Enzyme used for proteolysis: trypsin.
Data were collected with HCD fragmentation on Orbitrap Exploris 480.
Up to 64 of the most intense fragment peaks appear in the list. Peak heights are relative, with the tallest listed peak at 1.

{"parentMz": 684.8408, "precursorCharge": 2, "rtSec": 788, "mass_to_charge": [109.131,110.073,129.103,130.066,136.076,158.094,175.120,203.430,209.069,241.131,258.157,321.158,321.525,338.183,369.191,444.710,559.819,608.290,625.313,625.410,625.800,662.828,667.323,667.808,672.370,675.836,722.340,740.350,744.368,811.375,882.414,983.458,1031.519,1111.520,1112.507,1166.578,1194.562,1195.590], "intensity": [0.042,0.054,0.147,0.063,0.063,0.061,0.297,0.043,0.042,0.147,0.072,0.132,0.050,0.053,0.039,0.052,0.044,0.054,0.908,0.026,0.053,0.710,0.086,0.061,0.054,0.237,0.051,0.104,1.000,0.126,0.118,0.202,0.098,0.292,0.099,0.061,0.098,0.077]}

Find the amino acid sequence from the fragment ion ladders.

Charge 2+ and m/z 684.8408 put the neutral mass of the precursor at 1367.667 Da.

y-ion series, C-terminus onward, starting at 19.018 (water plus a proton):
y1 175.120: +156.102 = R
y2 338.183: +163.063 = Y
y4 625.313: +287.130 = perhaps M + R, or T + W (order unknown)
y5 740.350: +115.037 = D
y6 811.375: +71.025 = A
y7 882.414: +71.039 = A
y8 983.458: +101.044 = T
y9 1111.520: +128.062 = Q
The gap from the last y ion to the whole peptide (MH+) is 257.15, which corresponds to perhaps E + K, or R + T (order unknown)

Take a proton (1.007) as the start and read the b series from the N-terminus:
b2 258.157: +257.150 = perhaps E + K, or R + T (order unknown)
b ion 744.368: +486.211 = residues not identified by this step
b ion 1194.562: +450.194 = residues not identified by this step
Gap from the last b ion to MH+ - H2O: 156.10 = R

Result: [gap 257.150]QTAAD[gap 287.130]YR, incomplete where a mass is shown.

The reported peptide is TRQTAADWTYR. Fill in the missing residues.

257.150 = TR (calculated 257.149)
287.130 = WT (calculated 287.127)
The peptide's calculated mass is 1367.658 Da.

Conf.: confident, 99%
Fragment assignments: immonium Y at 136.076, y1-NH3+ at 158.094, y1+ at 175.120, b2-NH3+ at 241.131, b2+ at 258.157, y2-NH3+ at 321.158, y2+ at 338.183, b3-NH3+ at 369.191, y4-NH3+ at 608.290, y4+ at 625.313, y10-NH3++ at 625.800, prec-H2O++ at 675.836, y5-H2O+ at 722.340, y5+ at 740.350, b7+ at 744.368, y6+ at 811.375, y7+ at 882.414, y8+ at 983.458, y9+ at 1111.520, b10+ at 1194.562